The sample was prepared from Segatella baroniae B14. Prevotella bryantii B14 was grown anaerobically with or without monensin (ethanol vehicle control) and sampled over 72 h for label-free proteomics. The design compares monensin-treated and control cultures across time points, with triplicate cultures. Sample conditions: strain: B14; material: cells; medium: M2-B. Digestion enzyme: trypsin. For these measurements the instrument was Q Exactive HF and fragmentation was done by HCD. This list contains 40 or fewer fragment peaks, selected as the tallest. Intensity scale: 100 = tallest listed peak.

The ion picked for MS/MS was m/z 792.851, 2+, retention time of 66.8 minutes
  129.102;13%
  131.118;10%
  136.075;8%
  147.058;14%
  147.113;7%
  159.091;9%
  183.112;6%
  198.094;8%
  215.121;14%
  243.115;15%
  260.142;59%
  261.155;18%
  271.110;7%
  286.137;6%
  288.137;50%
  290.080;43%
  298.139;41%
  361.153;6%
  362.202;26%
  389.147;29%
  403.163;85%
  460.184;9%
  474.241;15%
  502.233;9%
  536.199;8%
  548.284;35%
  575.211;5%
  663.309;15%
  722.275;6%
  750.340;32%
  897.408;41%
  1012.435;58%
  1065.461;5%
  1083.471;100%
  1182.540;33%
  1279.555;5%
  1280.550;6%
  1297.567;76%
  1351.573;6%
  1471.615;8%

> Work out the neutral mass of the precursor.
Taking the proton mass 1.00728 off the m/z and then multiplying by 2 gives 1583.687 Da.

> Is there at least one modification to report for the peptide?
Yes: propionamide on C2.

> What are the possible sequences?
LC[Propionamide]DVADFSDWTNK
Posterior probability: 0.90

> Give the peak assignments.
y(9) (1083.471); b(3) (403.163); y(11) (1297.567); a(2) (260.142); y(8) (1012.435); b(2) (288.137); C[Propionamide]D internal (290.080); y(7) (897.408); y(4) (548.284); y(10) (1182.540); y(6) (750.340); C[Propionamide]DV internal (389.147); y(3) (362.202); y(2) (261.155); y(5) (663.309); y(1)-18 (129.102); immonium W (159.091); C[Propionamide]DVA internal (460.184); b(4) (502.233); y(12) (1471.615); y(1) (147.113); y(11)-17 (1280.550); DVA internal (286.137); y(9)-18 (1065.461); y(11)-18 (1279.555)